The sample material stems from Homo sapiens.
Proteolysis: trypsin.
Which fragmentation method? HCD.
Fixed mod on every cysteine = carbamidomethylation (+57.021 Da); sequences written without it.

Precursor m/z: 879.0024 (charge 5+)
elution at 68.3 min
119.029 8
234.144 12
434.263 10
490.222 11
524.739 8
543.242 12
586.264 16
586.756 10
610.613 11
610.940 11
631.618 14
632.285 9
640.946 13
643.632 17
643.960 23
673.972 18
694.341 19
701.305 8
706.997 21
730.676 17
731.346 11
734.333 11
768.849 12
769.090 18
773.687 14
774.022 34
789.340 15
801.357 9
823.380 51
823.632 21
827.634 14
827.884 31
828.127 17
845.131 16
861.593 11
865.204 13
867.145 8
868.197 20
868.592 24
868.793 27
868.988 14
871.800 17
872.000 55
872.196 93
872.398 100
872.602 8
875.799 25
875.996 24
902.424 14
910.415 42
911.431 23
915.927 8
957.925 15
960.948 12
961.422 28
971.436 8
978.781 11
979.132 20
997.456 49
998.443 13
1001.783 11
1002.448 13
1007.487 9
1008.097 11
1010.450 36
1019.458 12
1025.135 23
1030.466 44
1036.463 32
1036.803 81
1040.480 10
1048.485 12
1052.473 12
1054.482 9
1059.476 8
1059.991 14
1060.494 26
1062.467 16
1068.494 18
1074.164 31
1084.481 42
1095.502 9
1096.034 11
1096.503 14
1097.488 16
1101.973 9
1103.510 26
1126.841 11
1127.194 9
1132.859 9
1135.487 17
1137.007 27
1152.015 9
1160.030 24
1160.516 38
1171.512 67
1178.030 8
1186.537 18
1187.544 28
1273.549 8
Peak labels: 234.14 -> y2+ +SK, 434.26 -> y4+ +SL, 694.34 -> y6+ +EM, 823.38 -> y7+ +E, 910.42 -> y8+ +S, 997.46 -> y9+ +S, 1084.48 -> y10+ +S, 1171.51 -> y11+ +S, 586.26 -> y11++, 1137.01 -> y21++, 1186.54 -> y22++ +V, 640.95 -> b16+++, 1010.45 -> b17++ +V, 673.97 -> b17+++, 1059.99 -> b18++ +V, 707.00 -> b18+++, 1095.50 -> b19++ +A, 730.68 -> b19+++, 1160.03 -> b20++ +E, 773.69 -> b20+++, 1036.46 -> b27+++, 1074.16 -> b28+++ +I, 490.22 -> y9-H2O++, 1178.03 -> y22-NH3++, 872.40 -> b15-NH3++, 774.02 -> b20+++ iso1, 1036.80 -> b27+++ iso1, 1060.49 -> b18++ iso1
Possible peptides:
1. QTDEIKDTRNESTQNCVVAEPEKMESSISSSSEEMSLSK - 90%
PTMs: only the fixed ones
Formula: C175H292N50O75S3
Theoretical neutral mass: 4389.9734 Da
Share of listed intensity explained: 41%
Protein: Alpha-S1-casein (CSN1S1, P47710)
Residues: 60-98
Precursor neutral mass: 4389.976 Da